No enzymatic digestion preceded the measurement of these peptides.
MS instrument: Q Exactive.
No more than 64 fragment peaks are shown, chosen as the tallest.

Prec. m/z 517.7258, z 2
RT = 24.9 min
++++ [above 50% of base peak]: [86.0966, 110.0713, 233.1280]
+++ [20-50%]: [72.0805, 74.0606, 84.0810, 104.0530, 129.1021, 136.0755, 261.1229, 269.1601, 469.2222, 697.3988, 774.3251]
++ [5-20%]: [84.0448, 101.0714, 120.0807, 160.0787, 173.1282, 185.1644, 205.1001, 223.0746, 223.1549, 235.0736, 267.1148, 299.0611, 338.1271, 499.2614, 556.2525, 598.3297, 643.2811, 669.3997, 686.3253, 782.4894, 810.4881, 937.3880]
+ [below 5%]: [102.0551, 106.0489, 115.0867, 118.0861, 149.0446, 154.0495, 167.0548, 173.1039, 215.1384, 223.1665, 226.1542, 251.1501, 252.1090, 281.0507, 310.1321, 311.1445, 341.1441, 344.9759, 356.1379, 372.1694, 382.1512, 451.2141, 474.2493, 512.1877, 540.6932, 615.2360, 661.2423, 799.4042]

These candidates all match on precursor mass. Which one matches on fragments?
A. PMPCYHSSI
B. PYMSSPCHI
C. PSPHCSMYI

B, sequence PYMSSPCHI.

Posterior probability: 99%
Annotated peaks: 233.1280: a2; 110.0713: imm H; 86.0966: imm L/I; 261.1229: b2; 136.0755: imm Y; 269.1601: y2; 469.2222: y4; 104.0530: imm M; 774.3251: y7; 937.3880: y8; 643.2811: y6; 338.1271: int PCH; 556.2525: y5; 251.1501: y2-18; 372.1694: y3; 451.2141: y4-18